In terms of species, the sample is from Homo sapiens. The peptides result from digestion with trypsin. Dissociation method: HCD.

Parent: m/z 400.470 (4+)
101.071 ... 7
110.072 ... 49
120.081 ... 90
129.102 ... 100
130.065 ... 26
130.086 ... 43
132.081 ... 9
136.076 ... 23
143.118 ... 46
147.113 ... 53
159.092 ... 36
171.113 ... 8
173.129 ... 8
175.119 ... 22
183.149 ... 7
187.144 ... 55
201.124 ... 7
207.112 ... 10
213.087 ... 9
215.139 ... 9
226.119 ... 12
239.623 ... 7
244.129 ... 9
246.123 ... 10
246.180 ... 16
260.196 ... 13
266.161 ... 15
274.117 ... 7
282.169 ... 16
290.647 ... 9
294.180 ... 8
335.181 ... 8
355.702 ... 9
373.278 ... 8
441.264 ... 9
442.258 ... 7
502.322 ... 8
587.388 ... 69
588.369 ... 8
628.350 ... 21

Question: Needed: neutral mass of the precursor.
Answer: The m/z less the proton mass (1.00728), all multiplied by 4, is 1597.851 Da.

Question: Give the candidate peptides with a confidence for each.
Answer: HKPDLFSWDKVVK
Estimated probability: 0.90

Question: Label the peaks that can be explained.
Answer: [(110.072, "immonium H"), (120.081, "immonium F"), (129.102, "y1-H2O"), (130.086, "y1-NH3"), (147.113, "y1"), (159.092, "immonium W"), (173.129, "y3++"), (239.623, "b4++"), (246.180, "y2"), (266.161, "b2"), (588.369, "y5")]